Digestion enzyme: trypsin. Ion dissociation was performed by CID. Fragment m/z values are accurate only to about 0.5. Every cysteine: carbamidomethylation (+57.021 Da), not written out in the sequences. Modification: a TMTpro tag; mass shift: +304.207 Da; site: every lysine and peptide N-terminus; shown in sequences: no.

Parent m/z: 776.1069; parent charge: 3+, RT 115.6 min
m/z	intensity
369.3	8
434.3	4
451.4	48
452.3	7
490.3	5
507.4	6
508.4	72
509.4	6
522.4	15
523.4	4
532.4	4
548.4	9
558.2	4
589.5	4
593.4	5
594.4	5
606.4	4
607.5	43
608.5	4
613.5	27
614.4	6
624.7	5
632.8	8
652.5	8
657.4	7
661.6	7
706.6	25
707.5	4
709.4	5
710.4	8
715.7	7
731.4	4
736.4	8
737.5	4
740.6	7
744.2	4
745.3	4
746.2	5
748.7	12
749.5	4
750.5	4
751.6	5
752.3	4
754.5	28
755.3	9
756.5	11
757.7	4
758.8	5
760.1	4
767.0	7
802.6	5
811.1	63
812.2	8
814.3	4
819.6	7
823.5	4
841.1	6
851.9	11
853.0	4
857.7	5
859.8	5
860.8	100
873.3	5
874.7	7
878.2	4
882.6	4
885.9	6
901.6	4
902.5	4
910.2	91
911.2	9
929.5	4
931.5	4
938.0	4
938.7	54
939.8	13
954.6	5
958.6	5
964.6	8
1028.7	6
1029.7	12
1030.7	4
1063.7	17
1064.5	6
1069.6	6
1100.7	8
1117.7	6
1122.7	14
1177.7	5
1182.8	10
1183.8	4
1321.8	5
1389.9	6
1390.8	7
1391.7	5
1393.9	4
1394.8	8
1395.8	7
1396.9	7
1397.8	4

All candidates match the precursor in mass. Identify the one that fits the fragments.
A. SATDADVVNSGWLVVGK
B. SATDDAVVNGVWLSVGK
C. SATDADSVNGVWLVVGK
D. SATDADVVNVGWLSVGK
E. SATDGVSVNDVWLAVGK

Best fit: A

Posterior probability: 99%
Annotated peaks: 451.4 (y1+); 508.4 (y2+); 607.5 (y3+); 706.6 (y4+); 819.6 (y5+); 964.6 (b7+); 1063.7 (b8+); 1177.7 (b9+); 1321.8 (b11+); 754.5 (b12++); 811.1 (b13++); 860.8 (b14++); 910.2 (b15++); 938.7 (b16++); 652.5 (b11-H2O++); 452.3 (y1+ M+1); 509.4 (y2+ M+1); 608.5 (y3+ M+1); 707.5 (y4+ M+1); 1064.5 (b8+ M+1)